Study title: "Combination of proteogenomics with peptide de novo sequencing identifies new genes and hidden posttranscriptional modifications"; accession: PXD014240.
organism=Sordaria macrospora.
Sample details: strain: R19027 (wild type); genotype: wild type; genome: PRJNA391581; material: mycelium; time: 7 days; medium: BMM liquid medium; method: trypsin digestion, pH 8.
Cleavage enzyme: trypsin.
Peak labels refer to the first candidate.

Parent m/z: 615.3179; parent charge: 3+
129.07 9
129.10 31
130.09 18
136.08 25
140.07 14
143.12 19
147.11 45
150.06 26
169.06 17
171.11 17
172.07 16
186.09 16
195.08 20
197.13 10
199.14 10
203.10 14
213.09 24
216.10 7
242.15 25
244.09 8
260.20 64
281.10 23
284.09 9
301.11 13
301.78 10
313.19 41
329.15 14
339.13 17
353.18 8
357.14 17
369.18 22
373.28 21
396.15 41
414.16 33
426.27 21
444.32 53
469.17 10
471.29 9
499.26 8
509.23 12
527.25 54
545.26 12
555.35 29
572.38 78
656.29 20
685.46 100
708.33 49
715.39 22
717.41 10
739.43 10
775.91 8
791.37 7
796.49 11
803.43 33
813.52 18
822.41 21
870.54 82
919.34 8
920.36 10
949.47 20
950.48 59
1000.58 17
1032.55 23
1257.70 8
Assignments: {"129.10": "y1-H2O", "130.09": "y1-NH3", "143.12": "internal GL-CO", "147.11": "y1", "171.11": "internal GL", "172.07": "internal GN", "186.09": "internal GQ", "203.10": "a2", "213.09": "b2-H2O", "216.10": "internal NE-CO", "242.15": "internal QI", "244.09": "internal NE", "260.20": "y2", "301.11": "internal EGN", "313.19": "internal IQA", "357.14": "b4-H2O", "373.28": "y3", "414.16": "b5-H2O", "426.27": "internal IQAI", "444.32": "y4", "527.25": "b6-H2O", "545.26": "b6", "555.35": "y5-NH3", "572.38": "y5", "656.29": "b7-H2O", "685.46": "y6", "796.49": "y7-NH3", "813.52": "y7", "870.54": "y8"}
Sequence: ETGSGLEGNEGQIQAILK (99%)
Modifications: none
Calculated mass: 1842.9323 Da
Intensity explained: 59%
Bond coverage: 9 of 17
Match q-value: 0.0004
Protein match: Guanylate kinase-like domain-containing protein (SMACR_02140, A0A8S8ZYM6)
Residues: 752-769
Taxon: Sordaria macrospora
Observed mass: 1842.932 Da
Order taken from the database: E1-L6, E7-E10